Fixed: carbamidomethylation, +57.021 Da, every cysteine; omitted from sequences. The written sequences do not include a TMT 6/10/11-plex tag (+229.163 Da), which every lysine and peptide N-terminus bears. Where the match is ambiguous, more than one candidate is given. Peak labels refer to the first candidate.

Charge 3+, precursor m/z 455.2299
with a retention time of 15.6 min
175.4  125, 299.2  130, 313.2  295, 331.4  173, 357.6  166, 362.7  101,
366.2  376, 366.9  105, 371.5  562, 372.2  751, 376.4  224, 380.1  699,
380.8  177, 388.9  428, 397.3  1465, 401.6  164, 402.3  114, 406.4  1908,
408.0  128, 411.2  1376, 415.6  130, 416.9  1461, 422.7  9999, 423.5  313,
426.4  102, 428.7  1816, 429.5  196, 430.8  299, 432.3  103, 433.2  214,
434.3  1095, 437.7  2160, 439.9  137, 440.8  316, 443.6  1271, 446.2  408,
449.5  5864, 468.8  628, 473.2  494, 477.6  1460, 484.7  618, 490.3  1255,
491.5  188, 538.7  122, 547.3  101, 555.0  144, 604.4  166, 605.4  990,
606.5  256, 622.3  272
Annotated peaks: 376.4: y1+, 380.1: b4++, 388.9: b5-H3PO4++, 411.2: b1+, 422.7: precursor-H3PO4+++, 428.7: y6++ or b5-H2O++, 433.2: y2+, 437.7: b5++, 449.5: precursor-H2O+++, 477.6: y7++, 490.3: y3+, 491.5: y3+ isotope, 605.4: y4+, 606.5: y4+ isotope, 622.3: b3+
Peptide call: T[Phospho]PNHDGGK - 99%
Modifications: phosphorylation on T1
Monoisotopic mass: 1362.6699 Da
Error: -1.5 ppm
Matched intensity: 65%
Protein match: Neural cell adhesion molecule 1 (Ncam1, P13595)

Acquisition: Species sampled: Mus musculus. Sample details: material: striatum; treatment: L-DOPA; extract: phosphopeptide enrichment (Fe-NTA). Cleaved with trypsin. Acquisition details: instrument Orbitrap Fusion, fragmentation CID. Fragments were measured at unit resolution, so match them within 0.5 m/z.